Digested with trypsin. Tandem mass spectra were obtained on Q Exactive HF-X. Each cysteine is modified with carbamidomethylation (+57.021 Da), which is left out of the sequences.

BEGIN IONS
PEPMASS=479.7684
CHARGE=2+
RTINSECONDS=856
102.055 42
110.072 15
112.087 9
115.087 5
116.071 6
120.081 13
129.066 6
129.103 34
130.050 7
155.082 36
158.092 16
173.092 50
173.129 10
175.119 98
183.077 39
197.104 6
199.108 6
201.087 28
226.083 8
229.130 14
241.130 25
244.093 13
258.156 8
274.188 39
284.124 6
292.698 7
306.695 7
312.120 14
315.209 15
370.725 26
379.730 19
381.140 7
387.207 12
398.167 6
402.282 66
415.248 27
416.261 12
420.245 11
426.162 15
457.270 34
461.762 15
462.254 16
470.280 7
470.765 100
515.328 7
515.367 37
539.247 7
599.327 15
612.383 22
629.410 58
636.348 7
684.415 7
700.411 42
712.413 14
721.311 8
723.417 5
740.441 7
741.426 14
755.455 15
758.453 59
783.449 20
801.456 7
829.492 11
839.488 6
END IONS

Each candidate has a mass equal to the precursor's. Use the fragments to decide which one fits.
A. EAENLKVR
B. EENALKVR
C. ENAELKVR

A fits best. The b and y ion matches total 11 for A, 6 for B and 7 for C.

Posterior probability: 99%
Explained peaks: 175.119: y1, 274.188: y2, 402.282: y3, 515.367: y4, 629.410: y5, 315.209: y5++, 758.453: y6, 379.730: y6++, 829.492: y7, 415.248: y7++, 201.087: b2, 158.092: y1-NH3, 612.383: y5-NH3, 306.695: y5-NH3++, 740.441: y6-H2O, 741.426: y6-NH3, 370.725: y6-H2O++, 183.077: b2-H2O, 312.120: b3-H2O, 426.162: b4-H2O, 539.247: b5-H2O, 102.055: a1, 173.092: a2, 470.765: parent-H2O++, 226.083: internal-EN-H2O, 244.093: internal-EN, 112.087: immonium R-NH3
Probably mixed in: TRGQVGLAR (2+, m/z 479.28): 258.156: b2, 416.261: y4, 515.328: y5, 599.327: b6, 700.411: y7, 712.413: b7, 783.449: b8